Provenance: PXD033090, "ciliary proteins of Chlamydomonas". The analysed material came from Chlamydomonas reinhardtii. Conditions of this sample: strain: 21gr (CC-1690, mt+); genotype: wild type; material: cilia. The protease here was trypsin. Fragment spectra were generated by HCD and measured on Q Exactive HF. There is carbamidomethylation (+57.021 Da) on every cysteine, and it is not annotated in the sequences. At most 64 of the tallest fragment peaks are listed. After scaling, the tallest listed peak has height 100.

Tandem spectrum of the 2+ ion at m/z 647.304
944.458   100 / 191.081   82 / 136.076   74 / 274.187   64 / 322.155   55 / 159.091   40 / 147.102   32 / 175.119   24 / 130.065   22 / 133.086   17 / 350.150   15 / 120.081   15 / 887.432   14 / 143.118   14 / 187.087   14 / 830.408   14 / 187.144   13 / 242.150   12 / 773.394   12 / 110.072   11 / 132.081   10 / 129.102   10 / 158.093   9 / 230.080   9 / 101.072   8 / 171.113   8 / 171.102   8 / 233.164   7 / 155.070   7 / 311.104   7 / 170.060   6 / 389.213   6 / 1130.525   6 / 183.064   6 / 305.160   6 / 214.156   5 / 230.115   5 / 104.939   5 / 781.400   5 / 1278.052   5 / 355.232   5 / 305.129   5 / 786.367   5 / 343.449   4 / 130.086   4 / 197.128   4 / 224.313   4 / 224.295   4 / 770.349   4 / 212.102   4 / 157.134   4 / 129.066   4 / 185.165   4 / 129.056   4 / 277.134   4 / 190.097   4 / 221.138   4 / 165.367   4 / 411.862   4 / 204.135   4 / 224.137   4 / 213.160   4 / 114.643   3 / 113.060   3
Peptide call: YWGGGPWTDVR
Assignment confidence: 99%
Elemental formula: C61H80N16O16 | Calculated monoisotopic mass: 1292.5938 Da | Share of listed intensity explained: 50% | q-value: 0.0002 | Species: Chlamydomonas reinhardtii | Residues whose order the peaks leave open: P6-T8
Assignments: 175.119: y1, 274.187: y2, 389.213: y3, 773.394: y6, 830.408: y7, 887.432: y8, 944.458: y9, 1130.525: y10, 350.150: b2, 158.093: y1-NH3, 322.155: a2, 212.102: int. GGP, 136.076: imm. Y, 159.091: imm. W